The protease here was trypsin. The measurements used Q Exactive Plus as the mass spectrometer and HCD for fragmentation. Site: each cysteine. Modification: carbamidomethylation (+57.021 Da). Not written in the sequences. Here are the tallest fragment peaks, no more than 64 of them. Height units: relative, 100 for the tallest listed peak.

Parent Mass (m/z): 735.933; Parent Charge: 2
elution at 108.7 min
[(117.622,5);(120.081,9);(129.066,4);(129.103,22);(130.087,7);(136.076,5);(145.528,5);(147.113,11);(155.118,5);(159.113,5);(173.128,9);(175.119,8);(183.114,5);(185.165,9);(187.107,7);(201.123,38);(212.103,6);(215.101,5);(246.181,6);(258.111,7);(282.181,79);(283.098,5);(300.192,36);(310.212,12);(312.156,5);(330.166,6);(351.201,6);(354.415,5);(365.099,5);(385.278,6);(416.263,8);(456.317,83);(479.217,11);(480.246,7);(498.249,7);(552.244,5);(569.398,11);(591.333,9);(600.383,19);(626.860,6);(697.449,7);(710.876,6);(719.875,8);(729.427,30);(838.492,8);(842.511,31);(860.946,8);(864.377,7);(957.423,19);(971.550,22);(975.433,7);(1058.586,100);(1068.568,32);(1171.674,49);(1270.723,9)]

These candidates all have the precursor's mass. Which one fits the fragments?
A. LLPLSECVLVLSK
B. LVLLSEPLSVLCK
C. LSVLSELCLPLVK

C, sequence LSVLSELCLPLVK. The number of matched b and y ions is 1 for A, 1 for B and 12 for C.

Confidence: 99%
Assignments:
ion	m/z
y1-18	129.103
y1-17	130.087
y1	147.113
int. SV-28	159.113
a2	173.128
b2-18	183.114
int. SV	187.107
b2	201.123
y2	246.181
b3-18	282.181
b3	300.192
int. PLV	310.212
int. LSE-18	312.156
int. LSE	330.166
y4	456.317
y5	569.398
y11-18^2+	626.860
y6	729.427
y7	842.511
y8	971.550
y9	1058.586
y10	1171.674
y11	1270.723